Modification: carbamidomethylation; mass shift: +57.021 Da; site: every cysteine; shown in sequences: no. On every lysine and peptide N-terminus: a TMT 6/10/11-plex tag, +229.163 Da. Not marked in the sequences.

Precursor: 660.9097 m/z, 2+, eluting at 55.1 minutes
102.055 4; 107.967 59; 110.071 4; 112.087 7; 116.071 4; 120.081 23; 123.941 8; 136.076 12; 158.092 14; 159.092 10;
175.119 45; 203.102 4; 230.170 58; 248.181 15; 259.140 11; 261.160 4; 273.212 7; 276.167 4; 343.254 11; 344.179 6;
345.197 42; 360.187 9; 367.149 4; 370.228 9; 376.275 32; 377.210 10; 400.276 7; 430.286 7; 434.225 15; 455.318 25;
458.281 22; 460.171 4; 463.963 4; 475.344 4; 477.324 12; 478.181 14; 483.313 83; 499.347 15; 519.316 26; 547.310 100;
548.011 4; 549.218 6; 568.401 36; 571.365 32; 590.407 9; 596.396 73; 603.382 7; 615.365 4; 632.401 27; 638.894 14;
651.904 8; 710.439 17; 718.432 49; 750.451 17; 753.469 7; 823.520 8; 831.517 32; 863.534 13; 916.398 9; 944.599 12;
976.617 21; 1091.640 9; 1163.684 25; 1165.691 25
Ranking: {"DLLFILTTR": "near certain"}
Mods: only the fixed ones; Calculated monoisotopic mass: 1319.8016 Da; Bonds covered: 8 of 8; From protein: DNA damage-binding protein 1 (DDB1, A0A1L5YR24); Position in protein: 78-86; Precursor neutral mass: 1319.805 Da; Order not shown by the fragments: none
Fragment matches:
175.119  y1
276.167  y2
377.210  y3
603.382  y5
750.451  y6
863.534  y7
976.617  y8
345.197  b1
458.281  b2
571.365  b3
718.432  b4
831.517  b5
944.599  b6
158.092  y1-NH3
259.140  y2-NH3
360.187  y3-NH3
430.286  a2
651.904  precursor-H2O²⁺
112.087  Imm-R-NH3
120.081  Imm-F
230.170  intact tag

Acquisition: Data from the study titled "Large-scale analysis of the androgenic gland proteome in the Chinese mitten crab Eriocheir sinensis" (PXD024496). Material from Eriocheir sinensis was analysed. Sample conditions: material: androgenic gland. The protein sample was treated with trypsin for digestion. Data were collected with HCD fragmentation on Q Exactive HF.